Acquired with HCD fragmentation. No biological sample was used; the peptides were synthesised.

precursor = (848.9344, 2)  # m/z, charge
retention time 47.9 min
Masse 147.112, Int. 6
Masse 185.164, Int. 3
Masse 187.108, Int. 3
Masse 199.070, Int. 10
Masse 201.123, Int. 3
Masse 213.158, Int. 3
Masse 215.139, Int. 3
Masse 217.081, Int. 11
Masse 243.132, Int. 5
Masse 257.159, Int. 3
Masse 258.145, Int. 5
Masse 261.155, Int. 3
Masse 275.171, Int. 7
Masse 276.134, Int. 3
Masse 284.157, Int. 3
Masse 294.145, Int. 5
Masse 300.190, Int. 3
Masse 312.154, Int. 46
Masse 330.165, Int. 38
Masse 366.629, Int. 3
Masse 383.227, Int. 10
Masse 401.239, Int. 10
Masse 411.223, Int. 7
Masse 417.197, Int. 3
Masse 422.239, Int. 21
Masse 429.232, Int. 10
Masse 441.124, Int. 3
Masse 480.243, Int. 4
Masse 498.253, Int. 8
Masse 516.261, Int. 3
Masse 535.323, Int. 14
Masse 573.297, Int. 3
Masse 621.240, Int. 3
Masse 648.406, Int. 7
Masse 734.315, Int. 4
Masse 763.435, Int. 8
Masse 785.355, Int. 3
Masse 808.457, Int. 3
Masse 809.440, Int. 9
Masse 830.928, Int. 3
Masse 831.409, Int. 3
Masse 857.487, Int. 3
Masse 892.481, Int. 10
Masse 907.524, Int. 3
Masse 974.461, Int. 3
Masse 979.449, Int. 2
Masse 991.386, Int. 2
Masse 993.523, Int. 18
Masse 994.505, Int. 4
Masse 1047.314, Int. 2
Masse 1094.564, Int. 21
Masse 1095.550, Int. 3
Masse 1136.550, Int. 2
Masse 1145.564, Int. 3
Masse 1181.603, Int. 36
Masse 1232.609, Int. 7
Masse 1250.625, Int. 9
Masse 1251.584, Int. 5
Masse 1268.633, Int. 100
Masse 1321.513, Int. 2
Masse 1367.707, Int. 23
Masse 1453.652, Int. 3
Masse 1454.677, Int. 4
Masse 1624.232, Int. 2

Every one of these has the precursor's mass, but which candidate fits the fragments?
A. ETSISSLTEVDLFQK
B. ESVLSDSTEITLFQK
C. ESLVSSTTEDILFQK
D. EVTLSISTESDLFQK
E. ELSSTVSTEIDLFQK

C; ESLVSSTTEDILFQK.

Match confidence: very strong, 99%
Fragment assignments: y1 (147.112); y2 (275.171); y3 (422.239); y4 (535.323); y5 (648.406); y6 (763.435); y7 (892.481); y8 (993.523); y9 (1094.564); y10 (1181.603); y11 (1268.633); y12 (1367.707); b2 (217.081); b3 (330.165); b4 (429.232); b5 (516.261); y2-18 (257.159); y2-17 (258.145); y11-18 (1250.625); b2-18 (199.070); b3-18 (312.154); b4-18 (411.223); b5-18 (498.253); a4 (401.239); LV-28 internal (185.164); VS internal (187.108); SL internal (201.123); LV internal (213.158); FQ internal (276.134); SLV internal (300.190)